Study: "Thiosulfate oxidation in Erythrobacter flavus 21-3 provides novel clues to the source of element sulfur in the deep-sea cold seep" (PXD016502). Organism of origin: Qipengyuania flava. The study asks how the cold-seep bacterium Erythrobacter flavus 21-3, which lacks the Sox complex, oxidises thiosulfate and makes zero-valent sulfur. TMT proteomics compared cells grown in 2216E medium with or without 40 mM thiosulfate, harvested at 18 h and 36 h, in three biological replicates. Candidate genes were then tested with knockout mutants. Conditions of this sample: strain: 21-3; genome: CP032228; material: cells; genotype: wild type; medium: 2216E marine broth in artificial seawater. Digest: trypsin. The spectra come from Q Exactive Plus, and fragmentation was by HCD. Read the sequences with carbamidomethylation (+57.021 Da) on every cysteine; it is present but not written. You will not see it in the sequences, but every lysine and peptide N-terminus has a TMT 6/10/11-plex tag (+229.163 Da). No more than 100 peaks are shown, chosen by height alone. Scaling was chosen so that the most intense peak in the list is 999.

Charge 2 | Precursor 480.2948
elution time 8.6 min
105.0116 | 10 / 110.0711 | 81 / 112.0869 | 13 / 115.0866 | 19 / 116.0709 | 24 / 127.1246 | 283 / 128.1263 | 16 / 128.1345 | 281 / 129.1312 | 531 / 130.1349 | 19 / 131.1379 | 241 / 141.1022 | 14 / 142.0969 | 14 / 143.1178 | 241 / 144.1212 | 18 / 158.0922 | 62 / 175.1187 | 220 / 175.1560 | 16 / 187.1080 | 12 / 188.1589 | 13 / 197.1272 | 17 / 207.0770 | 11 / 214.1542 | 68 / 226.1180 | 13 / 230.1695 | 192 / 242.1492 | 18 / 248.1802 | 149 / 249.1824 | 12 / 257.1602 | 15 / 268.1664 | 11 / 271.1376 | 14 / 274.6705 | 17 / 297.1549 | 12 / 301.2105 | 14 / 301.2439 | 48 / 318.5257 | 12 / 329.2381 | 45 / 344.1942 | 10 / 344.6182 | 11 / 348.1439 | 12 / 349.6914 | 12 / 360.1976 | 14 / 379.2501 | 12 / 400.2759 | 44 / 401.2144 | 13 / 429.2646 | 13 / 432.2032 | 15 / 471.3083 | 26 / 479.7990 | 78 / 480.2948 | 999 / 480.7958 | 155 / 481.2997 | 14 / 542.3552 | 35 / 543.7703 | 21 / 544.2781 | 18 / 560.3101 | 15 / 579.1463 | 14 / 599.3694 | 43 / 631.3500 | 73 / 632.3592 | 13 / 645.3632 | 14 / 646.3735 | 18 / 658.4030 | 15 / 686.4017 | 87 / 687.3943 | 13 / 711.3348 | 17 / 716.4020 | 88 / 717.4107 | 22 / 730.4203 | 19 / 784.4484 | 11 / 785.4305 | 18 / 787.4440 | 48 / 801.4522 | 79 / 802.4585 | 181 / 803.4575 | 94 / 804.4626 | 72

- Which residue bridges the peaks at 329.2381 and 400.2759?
  The step is 71.0378; alanine (A) has residue mass 71.0371 and matches it.

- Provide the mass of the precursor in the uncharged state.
  The neutral mass is 958.575 Da, from (m/z − 1.00728) × 2.

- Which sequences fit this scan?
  {"VAAAGSVR": 0.99}

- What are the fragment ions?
  y1 +R: 175.1187
y6: 560.3101
y7 +A: 631.3500
b1 +V: 329.2381
b2 +A: 400.2759
b3 +A: 471.3083
b5 +AG: 599.3694
b6 +S: 686.4017
y1-NH3: 158.0922
y2-NH3: 257.1602
y3-NH3: 344.1942
y4-NH3: 401.2144
a1: 301.2439
a6: 658.4030
precursor^2+: 480.2948
int AAAG: 271.1376
immonium R-NH3: 112.0869
intact tag: 230.1695
reporter: 127.1246
reporter: 128.1263
reporter: 128.1345
reporter: 129.1312
reporter: 130.1349
reporter: 131.1379
precursor^2+ iso1: 480.7958
precursor^2+ iso2: 481.2997
y7 iso1: 632.3592